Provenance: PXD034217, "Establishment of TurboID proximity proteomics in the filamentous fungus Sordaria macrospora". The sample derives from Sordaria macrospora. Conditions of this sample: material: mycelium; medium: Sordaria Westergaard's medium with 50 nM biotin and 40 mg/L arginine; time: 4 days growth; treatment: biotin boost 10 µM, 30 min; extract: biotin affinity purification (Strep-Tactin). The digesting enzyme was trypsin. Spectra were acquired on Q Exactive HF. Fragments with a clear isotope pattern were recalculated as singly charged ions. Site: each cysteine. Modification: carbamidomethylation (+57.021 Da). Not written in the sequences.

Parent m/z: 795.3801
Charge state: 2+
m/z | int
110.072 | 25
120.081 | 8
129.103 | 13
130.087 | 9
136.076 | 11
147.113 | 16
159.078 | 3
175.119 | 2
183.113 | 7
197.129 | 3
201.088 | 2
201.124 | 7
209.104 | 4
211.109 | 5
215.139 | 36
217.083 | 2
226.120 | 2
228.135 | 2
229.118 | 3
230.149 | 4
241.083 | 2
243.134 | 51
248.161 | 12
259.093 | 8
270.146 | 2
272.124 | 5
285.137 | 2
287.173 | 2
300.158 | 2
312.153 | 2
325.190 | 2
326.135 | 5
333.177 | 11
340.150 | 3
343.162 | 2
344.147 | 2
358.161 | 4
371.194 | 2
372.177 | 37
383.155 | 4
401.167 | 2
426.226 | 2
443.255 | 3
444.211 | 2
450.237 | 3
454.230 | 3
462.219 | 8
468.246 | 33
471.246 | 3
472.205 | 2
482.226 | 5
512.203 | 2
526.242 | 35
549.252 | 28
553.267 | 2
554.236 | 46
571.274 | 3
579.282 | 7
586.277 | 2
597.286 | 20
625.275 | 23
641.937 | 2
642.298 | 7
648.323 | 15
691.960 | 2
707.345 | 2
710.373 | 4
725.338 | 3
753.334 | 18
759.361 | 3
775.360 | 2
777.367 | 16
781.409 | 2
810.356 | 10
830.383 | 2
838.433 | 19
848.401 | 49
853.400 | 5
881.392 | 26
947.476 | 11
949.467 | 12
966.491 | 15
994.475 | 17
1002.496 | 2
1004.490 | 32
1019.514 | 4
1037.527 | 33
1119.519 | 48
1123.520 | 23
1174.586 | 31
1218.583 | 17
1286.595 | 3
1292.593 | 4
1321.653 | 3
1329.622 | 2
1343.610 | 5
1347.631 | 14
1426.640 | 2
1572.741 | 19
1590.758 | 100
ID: LEEVDGVAEVSEGEK
Probability correct: 99%
Modified residues: none | Formula: C66H108N16O29 | Bonds covered: 12 of 14 | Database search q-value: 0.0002 | From protein: Uncharacterized protein (SMACR_01291, A0A8S8ZZR1) | Position in protein: 507-521 | Precursor neutral mass: 1588.746 Da | Residues the ladder does not order: L1-E2, G13-E14
Peaks accounted for:
243.13,b2
848.40,y8
1119.52,y11
372.18,b3
215.14,a2
1004.49,y10
549.25,y5
1218.58,y12
777.37,y7
147.11,y1
648.32,y6
1347.63,y13
129.10,y1-H2O
333.18,y3
947.48,y9
130.09,y1-NH3
462.22,y4
326.14,internal-EVD-H2O
272.12,internal-VDG
358.16,internal-EEV
340.15,internal-EEV-H2O
471.25,b4
759.36,y7-H2O
300.16,internal-VAE
401.17,internal-EVDG
344.15,internal-EVD
1329.62,y13-H2O
586.28,b5
444.21,y4-H2O
228.14,internal-GVA
371.19,internal-VDGV
830.38,y8-H2O
343.16,internal-DGVA